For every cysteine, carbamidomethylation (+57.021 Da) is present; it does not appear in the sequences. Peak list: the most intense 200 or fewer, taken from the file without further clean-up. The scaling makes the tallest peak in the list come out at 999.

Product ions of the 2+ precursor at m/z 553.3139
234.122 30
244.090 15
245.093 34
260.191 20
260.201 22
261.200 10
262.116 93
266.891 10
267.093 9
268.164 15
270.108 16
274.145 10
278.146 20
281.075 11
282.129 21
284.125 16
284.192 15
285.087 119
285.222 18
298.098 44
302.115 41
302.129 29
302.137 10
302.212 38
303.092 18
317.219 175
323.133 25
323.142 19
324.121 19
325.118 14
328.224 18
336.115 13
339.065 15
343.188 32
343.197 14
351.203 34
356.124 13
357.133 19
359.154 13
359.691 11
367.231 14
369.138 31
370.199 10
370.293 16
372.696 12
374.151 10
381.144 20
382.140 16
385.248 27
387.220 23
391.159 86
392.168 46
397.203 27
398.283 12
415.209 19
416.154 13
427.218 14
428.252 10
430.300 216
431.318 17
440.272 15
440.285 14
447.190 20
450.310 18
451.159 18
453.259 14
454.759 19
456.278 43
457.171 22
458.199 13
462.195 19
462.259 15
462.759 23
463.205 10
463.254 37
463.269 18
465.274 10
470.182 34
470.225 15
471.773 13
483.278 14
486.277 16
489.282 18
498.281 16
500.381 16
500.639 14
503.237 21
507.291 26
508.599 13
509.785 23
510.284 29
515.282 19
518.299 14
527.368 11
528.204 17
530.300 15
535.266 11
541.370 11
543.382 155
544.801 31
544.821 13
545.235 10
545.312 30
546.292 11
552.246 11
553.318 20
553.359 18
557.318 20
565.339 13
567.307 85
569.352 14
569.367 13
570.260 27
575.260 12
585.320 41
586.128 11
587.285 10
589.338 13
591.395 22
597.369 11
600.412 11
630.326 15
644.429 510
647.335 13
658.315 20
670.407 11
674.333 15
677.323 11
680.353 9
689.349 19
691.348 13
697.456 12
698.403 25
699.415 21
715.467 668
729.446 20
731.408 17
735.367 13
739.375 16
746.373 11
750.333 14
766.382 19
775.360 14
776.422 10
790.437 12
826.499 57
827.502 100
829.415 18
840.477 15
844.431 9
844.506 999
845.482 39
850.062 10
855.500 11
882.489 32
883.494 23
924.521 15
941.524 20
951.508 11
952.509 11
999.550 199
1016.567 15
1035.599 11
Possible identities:
#1 AW[Trp->Kynurenin]EATLLGLK | 90%
Calculated mass: 1104.6179 Da
Bond coverage: 7 of 9
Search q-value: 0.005
Precursor neutral mass: 1104.613 Da
Peak identities: y8 (844.506) | y7 (715.467) | y6 (644.429) | y4 (430.300) | y3 (317.219) | y5 (543.382) | b2 (262.116) | b3 (391.159) | y8-H2O (826.499) | precursor-NH3²⁺ (544.801) | a2 (234.122) | b6-H2O (658.315) | y2 (260.191) | b4 (462.195) | int. TLL (328.224) | y9-H2O (1016.567) | y7-H2O (697.456) | b5-H2O (545.235)

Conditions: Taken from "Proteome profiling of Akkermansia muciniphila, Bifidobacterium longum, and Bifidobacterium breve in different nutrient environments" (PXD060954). The sample material stems from Akkermansia muciniphila ATCC BAA-835. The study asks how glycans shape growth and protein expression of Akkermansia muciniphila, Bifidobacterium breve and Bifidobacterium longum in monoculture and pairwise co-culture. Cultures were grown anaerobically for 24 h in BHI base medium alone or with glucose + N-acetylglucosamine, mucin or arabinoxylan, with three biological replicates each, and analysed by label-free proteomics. The sample: strain: ATCC BAA-835; treatment: monoculture; medium: BHI base medium; material: cell pellet; time: 24 h. Proteolysis was carried out with trypsin. Recorded on timsTOF Pro.